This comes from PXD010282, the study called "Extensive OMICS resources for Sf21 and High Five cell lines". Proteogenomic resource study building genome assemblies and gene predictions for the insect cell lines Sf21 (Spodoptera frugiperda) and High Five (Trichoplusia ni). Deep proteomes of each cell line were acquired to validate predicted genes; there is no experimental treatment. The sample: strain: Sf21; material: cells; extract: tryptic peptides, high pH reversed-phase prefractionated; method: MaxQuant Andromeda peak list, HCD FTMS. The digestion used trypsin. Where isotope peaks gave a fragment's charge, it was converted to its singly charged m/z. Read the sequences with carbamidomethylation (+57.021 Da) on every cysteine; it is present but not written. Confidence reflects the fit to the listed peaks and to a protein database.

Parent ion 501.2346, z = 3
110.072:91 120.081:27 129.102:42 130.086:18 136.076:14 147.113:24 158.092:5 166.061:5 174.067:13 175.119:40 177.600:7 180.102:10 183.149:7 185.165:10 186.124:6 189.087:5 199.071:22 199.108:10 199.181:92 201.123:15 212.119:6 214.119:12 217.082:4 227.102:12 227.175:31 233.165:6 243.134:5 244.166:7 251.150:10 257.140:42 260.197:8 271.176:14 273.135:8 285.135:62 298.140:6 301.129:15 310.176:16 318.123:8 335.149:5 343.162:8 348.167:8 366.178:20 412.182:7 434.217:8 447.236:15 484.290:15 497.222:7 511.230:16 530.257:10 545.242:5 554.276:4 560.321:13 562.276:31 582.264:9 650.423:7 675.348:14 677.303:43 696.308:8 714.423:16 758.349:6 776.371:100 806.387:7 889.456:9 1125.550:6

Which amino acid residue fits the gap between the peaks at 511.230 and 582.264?
The match is alanine (A): gap 71.034, residue mass 71.037.

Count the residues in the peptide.
12 residues long.

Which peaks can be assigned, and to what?
110.072 -> immonium H; 285.135 -> b2; 257.140 -> a2; 129.102 -> y1-H2O; 120.081 -> immonium F; 147.113 -> y1; 366.178 -> internal DIH; 130.086 -> y1-NH3; 511.230 -> b4; 310.176 -> y2; 447.236 -> y3; 136.076 -> immonium Y; 675.348 -> y5; 560.321 -> y4; 582.264 -> b5; 696.308 -> b6; 806.387 -> y6; 412.182 -> internal PEAN; 497.222 -> internal MDIH; 298.140 -> internal PEA; 554.276 -> a5

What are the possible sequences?
HFPEANMDIHYK
Estimated probability: 99%
Runners-up: none

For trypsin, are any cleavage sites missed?
The peptide contains none.

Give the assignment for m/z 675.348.
That's y5 at m/z 675.348, in other words the last 5 residues (DIHYK), charge 1+.

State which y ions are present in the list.
y1, y2, y3, y4, y5 and y6.

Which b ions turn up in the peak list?
b2, b4, b5 and b6.